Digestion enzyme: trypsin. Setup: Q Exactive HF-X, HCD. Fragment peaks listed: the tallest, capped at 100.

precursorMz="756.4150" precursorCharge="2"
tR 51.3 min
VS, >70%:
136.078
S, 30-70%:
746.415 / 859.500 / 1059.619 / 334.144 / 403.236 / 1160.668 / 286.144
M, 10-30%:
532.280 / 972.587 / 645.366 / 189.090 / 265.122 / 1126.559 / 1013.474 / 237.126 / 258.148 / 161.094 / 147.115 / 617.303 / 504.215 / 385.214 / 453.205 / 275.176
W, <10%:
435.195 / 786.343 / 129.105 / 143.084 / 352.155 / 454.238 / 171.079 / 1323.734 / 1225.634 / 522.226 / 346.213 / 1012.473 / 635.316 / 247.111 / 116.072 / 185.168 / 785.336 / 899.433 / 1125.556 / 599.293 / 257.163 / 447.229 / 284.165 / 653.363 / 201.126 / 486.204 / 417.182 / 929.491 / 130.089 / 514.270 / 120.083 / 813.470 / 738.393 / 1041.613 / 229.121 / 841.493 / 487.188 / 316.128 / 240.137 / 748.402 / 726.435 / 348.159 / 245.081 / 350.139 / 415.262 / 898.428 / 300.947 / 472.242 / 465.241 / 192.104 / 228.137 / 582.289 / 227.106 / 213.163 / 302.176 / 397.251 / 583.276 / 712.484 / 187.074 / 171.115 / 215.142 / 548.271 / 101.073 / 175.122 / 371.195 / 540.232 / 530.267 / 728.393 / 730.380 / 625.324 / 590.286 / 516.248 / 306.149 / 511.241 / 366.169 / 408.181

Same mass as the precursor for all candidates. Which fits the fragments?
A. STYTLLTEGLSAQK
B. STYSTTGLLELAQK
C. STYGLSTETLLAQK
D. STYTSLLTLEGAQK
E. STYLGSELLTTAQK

Best fit: D
Looking at matched b and y ions, we get 9 for A, 9 for B, 7 for C, 15 for D and 8 for E.

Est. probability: 0.99
Assignments: {"Q immonium": 101.073, "y1-H2O": 129.105, "y1-NH3": 130.089, "Y immonium": 136.078, "y1": 147.115, "a2": 161.094, "b2-H2O": 171.079, "internal-EG": 187.074, "b2": 189.090, "internal-SL": 201.126, "internal-LT": 215.142, "internal-TY-CO": 237.126, "internal-TY-H2O": 247.111, "y2-H2O": 257.163, "y2-NH3": 258.148, "internal-TY": 265.122, "y2": 275.176, "internal-TSL-H2O": 284.165, "internal-TSL": 302.176, "b3-H2O": 334.144, "y3": 346.213, "internal-TYT-H2O": 348.159, "b3": 352.155, "internal-TYT": 366.169, "internal-LEGA": 371.195, "y4": 403.236, "internal-TSLL": 415.262, "b4-H2O": 435.195, "b4": 453.205, "internal-YTSL": 465.241, "y5-H2O": 514.270, "b5-H2O": 522.226, "y5": 532.280, "b6-H2O": 635.316, "y6": 645.366, "y12-H2O^2": 653.363, "y7": 746.415, "b7-H2O": 748.402, "y8-H2O": 841.493, "y8": 859.500, "y9": 972.587, "y10-H2O": 1041.613, "y10": 1059.619, "y11": 1160.668, "y12": 1323.734}
Apparently also in the isolation window: DGIVLNLSDESGYK (2+, m/z 755.39): b3 286.144, b4 385.214, y4 454.238, y8 898.428, y9 1012.473, y10 1125.556